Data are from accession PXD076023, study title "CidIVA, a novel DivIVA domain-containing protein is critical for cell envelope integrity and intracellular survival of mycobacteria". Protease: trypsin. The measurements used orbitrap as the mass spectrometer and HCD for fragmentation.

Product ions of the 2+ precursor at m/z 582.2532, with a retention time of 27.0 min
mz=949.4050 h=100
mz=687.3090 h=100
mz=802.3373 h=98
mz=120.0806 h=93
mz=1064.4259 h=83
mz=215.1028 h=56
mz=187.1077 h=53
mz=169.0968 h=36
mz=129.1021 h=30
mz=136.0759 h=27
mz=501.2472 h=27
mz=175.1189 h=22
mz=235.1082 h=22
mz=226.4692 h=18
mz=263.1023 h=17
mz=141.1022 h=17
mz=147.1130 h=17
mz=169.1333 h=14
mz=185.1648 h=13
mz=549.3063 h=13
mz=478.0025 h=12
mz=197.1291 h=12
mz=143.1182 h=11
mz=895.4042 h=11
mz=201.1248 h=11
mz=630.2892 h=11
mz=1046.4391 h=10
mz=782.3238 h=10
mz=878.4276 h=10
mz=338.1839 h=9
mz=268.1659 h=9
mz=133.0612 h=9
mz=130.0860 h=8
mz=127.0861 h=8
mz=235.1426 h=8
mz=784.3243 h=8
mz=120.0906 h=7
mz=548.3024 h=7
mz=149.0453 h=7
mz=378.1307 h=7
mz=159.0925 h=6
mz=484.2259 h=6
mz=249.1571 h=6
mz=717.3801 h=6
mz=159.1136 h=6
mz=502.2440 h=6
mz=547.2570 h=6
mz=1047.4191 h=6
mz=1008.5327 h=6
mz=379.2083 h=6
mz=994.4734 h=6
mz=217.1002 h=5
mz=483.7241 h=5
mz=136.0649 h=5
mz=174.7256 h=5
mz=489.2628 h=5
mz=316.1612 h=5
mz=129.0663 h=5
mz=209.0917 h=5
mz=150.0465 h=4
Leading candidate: VDFDGEYYR [confident]
Chemical formula: C53H70N12O18
Error: -1.1 ppm
Neutral mass: 1162.492 Da
Ions assigned: 949.4050 -> y7+; 687.3090 -> y5+; 802.3373 -> y6+; 120.0806 -> Imm-F; 1064.4259 -> y8+; 215.1028 -> b2+; 187.1077 -> a2+; 136.0759 -> Imm-Y; 501.2472 -> y3+; 175.1189 -> y1+; 235.1082 -> DF-CO internal; 263.1023 -> DF internal; 630.2892 -> y4+; 338.1839 -> y2+; 784.3243 -> y6-H2O+; 378.1307 -> DFD internal